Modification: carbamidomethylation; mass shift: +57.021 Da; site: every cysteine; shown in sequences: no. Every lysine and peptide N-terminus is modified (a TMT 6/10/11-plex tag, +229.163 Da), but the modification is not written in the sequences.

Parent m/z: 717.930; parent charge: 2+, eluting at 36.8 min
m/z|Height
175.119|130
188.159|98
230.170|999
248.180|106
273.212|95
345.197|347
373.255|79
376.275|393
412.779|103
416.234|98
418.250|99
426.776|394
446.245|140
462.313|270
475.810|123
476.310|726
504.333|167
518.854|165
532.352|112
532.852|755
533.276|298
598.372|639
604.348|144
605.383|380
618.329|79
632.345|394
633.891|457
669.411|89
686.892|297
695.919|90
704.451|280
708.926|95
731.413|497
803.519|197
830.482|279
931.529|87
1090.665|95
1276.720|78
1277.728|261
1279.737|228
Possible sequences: {"DTSVVVTQK": 0.99}
PTMs: only the fixed ones
Chemical formula: C57[13C]8H113N13[15N]2O20
Matched intensity: 47%
Bond coverage: 8 of 8
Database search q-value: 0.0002
Source protein: Proteasome subunit alpha type (psma6l, I3KIK7)
Protein positions: 46-54
Stretches of unproven order: none
Peak labels: 230.17 whole tag; 345.20 b1; 376.28 y1; 418.25 a2; 446.25 b2; 504.33 y2; 533.28 b3; 604.35 a4; 605.38 y3; 632.35 b4; 704.45 y4; 708.93 p-18(2+); 731.41 b5; 803.52 y5; 830.48 b6; 931.53 b7; 1090.67 y8

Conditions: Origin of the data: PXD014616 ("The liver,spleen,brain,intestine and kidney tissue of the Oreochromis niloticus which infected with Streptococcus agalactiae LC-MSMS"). Sample organism: Oreochromis niloticus niloticus. Experimental condition: fraction: 10. The peptides come from proteins digested with trypsin. Mass spectrometer: Q Exactive. Fragmentation method: HCD.